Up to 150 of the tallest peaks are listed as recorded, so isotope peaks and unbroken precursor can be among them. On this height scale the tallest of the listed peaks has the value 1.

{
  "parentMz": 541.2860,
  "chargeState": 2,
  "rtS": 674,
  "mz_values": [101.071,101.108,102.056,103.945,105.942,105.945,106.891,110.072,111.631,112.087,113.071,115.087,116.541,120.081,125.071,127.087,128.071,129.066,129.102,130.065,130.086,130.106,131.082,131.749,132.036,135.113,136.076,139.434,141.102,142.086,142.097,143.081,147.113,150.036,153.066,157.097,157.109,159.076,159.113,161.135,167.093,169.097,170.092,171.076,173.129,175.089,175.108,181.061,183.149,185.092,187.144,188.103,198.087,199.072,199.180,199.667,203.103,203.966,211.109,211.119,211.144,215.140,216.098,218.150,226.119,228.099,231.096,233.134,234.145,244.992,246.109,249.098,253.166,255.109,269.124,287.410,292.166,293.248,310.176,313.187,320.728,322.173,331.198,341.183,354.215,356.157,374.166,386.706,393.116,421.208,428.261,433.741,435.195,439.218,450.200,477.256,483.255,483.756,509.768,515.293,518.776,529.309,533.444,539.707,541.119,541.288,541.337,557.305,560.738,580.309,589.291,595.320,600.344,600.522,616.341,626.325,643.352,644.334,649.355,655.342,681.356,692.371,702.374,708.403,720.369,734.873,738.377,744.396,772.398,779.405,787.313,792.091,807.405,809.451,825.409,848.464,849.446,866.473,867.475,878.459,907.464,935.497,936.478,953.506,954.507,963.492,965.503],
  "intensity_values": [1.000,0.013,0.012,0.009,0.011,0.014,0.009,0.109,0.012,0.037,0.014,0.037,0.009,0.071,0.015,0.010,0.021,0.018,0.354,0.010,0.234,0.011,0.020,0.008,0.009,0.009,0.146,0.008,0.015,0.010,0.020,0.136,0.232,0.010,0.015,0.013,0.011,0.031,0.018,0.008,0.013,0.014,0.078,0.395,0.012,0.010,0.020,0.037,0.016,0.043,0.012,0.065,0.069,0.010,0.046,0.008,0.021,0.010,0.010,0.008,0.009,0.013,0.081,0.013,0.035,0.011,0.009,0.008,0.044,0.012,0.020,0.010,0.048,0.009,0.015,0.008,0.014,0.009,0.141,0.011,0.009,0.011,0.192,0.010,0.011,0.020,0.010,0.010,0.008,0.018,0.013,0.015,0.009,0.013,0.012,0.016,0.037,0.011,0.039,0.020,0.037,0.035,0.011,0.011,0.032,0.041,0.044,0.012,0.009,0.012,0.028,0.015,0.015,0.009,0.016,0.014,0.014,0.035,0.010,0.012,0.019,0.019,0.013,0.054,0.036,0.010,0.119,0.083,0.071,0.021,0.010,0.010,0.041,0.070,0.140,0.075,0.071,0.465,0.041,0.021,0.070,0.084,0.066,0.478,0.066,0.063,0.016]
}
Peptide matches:
#1 (cam)-ASGTLREYK, probability 85%
Modified residues: carbamidomethylation on the N-terminus | Share of listed intensity explained: 60% | Taxon: Mus musculus
Peaks accounted for: 101.071 a1, 101.108 K immonium, 102.056 E immonium, 112.087 R-NH3 immonium, 129.066 b1, 129.102 y1-H2O, 130.086 y1-NH3, 130.106 y1-H2O iso1, 131.082 int GT-CO, 136.076 Y immonium, 147.113 y1, 159.076 int GT, 187.144 int TL-CO, 188.103 a2, 198.087 b2-H2O, 215.140 int TL, 216.098 b2, 228.099 int SGT-H2O, 246.109 int SGT, 255.109 b3-H2O, 292.166 y2-H2O, 310.176 y2, 356.157 b4-H2O, 374.166 b4, 421.208 y3-H2O, 428.261 int GTLR, 433.741 y7(2+), 439.218 y3, 477.256 y8(2+), 541.288 p(2+), 595.320 y4, 626.325 b6-NH3, 643.352 b6, 708.403 y5, 744.396 a7, 772.398 b7, 809.451 y6, 848.464 y7-H2O, 849.446 y7-NH3, 866.473 y7, 867.475 y7 iso1, 935.497 y8-H2O, 936.478 y8-NH3, 953.506 y8, 954.507 y8 iso1

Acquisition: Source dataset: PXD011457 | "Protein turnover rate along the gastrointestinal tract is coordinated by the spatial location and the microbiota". Organism: Mus musculus. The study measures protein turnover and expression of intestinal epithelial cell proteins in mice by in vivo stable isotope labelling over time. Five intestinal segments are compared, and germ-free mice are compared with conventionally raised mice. Experimental condition: fraction: SAX fraction pH 11. Protease used: trypsin. Fragmented by HCD.